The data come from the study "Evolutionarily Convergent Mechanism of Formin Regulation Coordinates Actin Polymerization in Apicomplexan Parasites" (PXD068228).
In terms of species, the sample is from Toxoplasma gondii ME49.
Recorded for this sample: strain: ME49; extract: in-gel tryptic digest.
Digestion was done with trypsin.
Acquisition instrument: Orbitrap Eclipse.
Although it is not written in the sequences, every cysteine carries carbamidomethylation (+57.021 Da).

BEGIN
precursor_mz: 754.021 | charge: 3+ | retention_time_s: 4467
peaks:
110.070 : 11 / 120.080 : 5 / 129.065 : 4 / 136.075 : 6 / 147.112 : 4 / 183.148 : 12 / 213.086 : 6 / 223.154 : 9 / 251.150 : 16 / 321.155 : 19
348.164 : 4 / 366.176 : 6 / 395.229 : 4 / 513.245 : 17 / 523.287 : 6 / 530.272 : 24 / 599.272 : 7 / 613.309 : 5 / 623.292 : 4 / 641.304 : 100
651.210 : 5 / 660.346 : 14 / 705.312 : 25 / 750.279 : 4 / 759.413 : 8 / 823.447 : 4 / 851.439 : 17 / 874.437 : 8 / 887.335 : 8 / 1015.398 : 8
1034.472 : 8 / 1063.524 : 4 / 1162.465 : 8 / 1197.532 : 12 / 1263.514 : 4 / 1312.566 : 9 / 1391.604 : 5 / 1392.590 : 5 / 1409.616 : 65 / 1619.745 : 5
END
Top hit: HLDFQPLPDYCDVHQFTK (99%)
Modifications: only the fixed ones
Molecular formula: C103H146N26O30S
Share of listed intensity explained: 86%
Organism: Toxoplasma gondii
Observed mass: 2259.041 Da
Order not fixed by the main ion series: H1-L2, P6-L7, F16-T17
Identified fragments: 147.112 [y1], 395.229 [y3], 523.287 [y4], 660.346 [y5], 759.413 [y6], 874.437 [y7], 1034.472 [y8], 1197.532 [y9], 599.272 [y9²⁺], 1312.566 [y10], 1409.616 [y11], 705.312 [y11²⁺], 1619.745 [y13], 251.150 [b2], 366.176 [b3], 513.245 [b4], 641.304 [b5], 321.155 [b5²⁺], 851.439 [b7], 1063.524 [b9], 1391.604 [y11-H2O], 1392.590 [y11-NH3], 348.164 [b3-H2O], 623.292 [b5-H2O], 223.154 [a2], 613.309 [a5], 823.447 [a7], 213.086 [internal PD], 651.210 [internal PDYCD], 750.279 [internal PDYCDV], 110.070 [imm(H)], 120.080 [imm(F)], 136.075 [imm(Y)]